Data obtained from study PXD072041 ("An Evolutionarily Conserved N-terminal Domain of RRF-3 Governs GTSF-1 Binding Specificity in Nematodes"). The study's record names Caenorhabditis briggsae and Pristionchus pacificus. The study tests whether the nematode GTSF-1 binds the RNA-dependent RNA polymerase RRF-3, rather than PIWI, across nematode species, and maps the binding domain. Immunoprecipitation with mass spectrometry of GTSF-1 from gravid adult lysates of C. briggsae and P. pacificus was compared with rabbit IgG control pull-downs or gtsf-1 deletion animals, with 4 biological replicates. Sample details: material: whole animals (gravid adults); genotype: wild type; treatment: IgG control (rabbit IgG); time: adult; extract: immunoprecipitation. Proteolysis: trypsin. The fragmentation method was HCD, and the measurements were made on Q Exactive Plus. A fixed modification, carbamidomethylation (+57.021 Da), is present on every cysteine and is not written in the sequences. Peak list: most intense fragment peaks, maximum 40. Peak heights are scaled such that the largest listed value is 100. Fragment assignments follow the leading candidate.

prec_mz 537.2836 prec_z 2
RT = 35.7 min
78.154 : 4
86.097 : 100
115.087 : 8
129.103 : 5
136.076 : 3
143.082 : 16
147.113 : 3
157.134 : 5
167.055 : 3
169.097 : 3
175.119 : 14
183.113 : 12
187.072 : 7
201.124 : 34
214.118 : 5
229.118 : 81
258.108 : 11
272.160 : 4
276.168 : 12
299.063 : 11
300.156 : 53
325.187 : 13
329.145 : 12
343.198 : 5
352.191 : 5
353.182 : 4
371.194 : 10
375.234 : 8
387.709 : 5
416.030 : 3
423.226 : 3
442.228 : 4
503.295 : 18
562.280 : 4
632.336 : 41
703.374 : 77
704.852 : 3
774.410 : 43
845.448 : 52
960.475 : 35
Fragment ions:
175.119 y1 +R
276.168 y2 +T
375.234 y3 +V
503.295 y4 +Q
632.336 y5 +E
703.374 y6 +A
352.191 y6^2
774.410 y7 +A
387.709 y7^2
845.448 y8 +A
423.226 y8^2
960.475 y9 +D
229.118 b2 +LD
300.156 b3 +A
371.194 b4 +A
442.228 b5 +A
353.182 b4-H2O
201.124 a2
272.160 a3
343.198 a4
115.087 internal-AA-CO
143.082 internal-AA
187.072 internal-DA
214.118 internal-AAA
258.108 internal-EQ
329.145 internal-AEQ
86.097 imm. L/I
Ranked matches:
#1 LDAAAEQVTR (confidence 99%)
Modified residues: none
Calculated monoisotopic mass: 1072.5513 Da
Explained intensity: 90%
Bonds covered: 9 of 9
Organism: Pristionchus pacificus
Observed mass: 1072.553 Da
Residues the ladder does not order: none